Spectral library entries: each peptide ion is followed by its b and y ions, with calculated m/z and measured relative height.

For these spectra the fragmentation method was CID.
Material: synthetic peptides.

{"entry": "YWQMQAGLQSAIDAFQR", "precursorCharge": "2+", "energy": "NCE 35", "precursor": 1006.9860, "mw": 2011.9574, "MZ": [303.178, 350.150, 450.246, 454.235, 478.208, 518.265, 521.283, 603.317, 609.249, 636.310, 737.308, 749.394, 768.385, 808.345, 820.431, 832.415, 865.366, 907.463, 925.454, 978.450, 1035.522, 1106.509, 1148.606, 1193.541, 1205.627, 1264.578, 1276.664, 1377.662, 1404.723, 1492.689, 1535.763, 1563.726, 1663.822, 1710.794, 1838.853], "I": [58, 49, 252, 8, 238, 22, 408, 9, 79, 842, 169, 512, 24, 415, 365, 286, 103, 834, 70, 509, 642, 269, 209, 191, 1000, 218, 729, 430, 326, 196, 261, 145, 15, 117, 108], "annotation": ["y(2)", "b(2)", "y(3)", "y(8) 2+", "b(3)", "y(9) 2+", "y(4)", "y(11) 2+", "b(4)", "y(5)", "b(5)", "y(6)", "y(14) 2+", "b(6)", "y(7)", "y(15) 2+", "b(7)", "y(8)", "y(16) 2+", "b(8)", "y(9)", "b(9)", "y(10)", "b(10)", "y(11)", "b(11)", "y(12)", "b(12)", "y(13)", "b(13)", "y(14)", "b(14)", "y(15)", "b(15)", "b(16)"]}

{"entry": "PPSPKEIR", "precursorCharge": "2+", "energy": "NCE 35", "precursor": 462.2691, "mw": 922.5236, "MZ": [175.119, 195.113, 254.150, 273.174, 282.145, 288.203, 318.671, 321.700, 365.216, 375.213, 379.198, 413.743, 417.246, 507.293, 545.341, 636.335, 642.393, 729.425, 749.419, 826.478], "I": [138, 86, 8, 45, 117, 270, 10, 179, 506, 24, 37, 1000, 76, 37, 83, 155, 376, 292, 100, 333], "annotation": ["y(1)", "b(2)", "b(5) 2+", "y(4) 2+", "b(3)", "y(2)", "b(6) 2+", "y(5) 2+", "y(6) 2+", "b(7) 2+", "b(4)", "y(7) 2+", "y(3)", "b(5)", "y(4)", "b(6)", "y(5)", "y(6)", "b(7)", "y(7)"]}

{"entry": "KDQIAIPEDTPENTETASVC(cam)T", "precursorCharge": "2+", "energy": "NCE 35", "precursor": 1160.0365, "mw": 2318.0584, "MZ": [372.188, 379.165, 466.197, 485.272, 537.234, 556.285, 556.309, 604.812, 638.281, 669.333, 669.393, 726.354, 766.446, 767.324, 776.878, 841.399, 868.372, 891.923, 895.488, 927.442, 970.958, 982.415, 1010.515, 1020.492, 1111.457, 1111.563, 1208.510, 1208.616, 1309.558, 1337.658, 1424.585, 1451.701, 1552.749, 1553.627, 1650.680, 1681.792, 1763.764, 1782.839, 1834.801, 1853.876, 1940.908, 1947.885], "I": [7, 7, 14, 35, 10, 74, 74, 1, 16, 878, 878, 7, 12, 13, 1, 10, 12, 4, 42, 24, 26, 11, 110, 35, 177, 177, 163, 163, 79, 38, 16, 28, 23, 24, 1000, 43, 60, 26, 34, 79, 22, 3], "annotation": ["b(3)", "y(3)", "y(4)", "b(4)", "y(5)", "b(10) 2+", "b(5)", "b(11) 2+", "y(6)", "b(12) 2+", "b(6)", "b(13) 2+", "b(7)", "y(7)", "b(14) 2+", "b(15) 2+", "y(8)", "b(16) 2+", "b(8)", "b(17) 2+", "b(18) 2+", "y(9)", "b(9)", "b(19) 2+", "y(10)", "b(10)", "y(11)", "b(11)", "y(12)", "b(12)", "y(13)", "b(13)", "b(14)", "y(14)", "y(15)", "b(15)", "y(16)", "b(16)", "y(17)", "b(17)", "b(18)", "y(18)"]}